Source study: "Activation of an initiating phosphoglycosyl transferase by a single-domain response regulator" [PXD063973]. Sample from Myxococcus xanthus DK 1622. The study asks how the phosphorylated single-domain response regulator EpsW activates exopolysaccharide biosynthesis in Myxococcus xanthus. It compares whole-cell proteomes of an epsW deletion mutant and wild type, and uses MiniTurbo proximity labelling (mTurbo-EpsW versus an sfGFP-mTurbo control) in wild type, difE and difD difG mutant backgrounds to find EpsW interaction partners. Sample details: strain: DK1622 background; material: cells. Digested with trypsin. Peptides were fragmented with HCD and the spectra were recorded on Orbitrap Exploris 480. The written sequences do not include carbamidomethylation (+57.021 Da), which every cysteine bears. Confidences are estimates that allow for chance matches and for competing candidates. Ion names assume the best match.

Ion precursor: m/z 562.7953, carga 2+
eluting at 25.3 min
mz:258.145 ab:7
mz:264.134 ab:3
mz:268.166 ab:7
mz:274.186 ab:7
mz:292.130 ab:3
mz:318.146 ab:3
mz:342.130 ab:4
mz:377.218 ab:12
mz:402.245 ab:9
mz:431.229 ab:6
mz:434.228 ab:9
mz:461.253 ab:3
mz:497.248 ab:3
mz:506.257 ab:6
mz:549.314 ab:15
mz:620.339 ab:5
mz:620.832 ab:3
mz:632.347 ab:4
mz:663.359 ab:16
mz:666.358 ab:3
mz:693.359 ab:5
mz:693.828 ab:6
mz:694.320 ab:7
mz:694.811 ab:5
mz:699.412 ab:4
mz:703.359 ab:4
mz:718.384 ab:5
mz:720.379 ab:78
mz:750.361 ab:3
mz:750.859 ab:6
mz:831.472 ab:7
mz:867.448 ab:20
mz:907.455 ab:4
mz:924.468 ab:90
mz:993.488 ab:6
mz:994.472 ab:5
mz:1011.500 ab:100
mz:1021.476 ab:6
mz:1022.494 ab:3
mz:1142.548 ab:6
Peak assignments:
274.186 y2+
402.245 y3+
549.314 y4+
663.359 y5+
720.379 y6+
867.448 y7+
434.228 y7++
924.468 y8+
1011.500 y9+
506.257 y9++
258.145 b3+
703.359 y6-NH3+
993.488 y9-H2O+
994.472 y9-NH3+
497.248 y9-H2O++
292.130 internal SGF
Assignment: ISGFGNFQVR
Confidence: 99%
Modified residues: none; Monoisotopic mass: 1123.5774 Da; Share of listed intensity explained: 76%; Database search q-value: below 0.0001; From protein: Integration host factor subunit alpha (ihfA, Q1D6D8); Protein positions: 44-53; Taxon: Myxococcus xanthus; Stretches of unproven order: V9-R10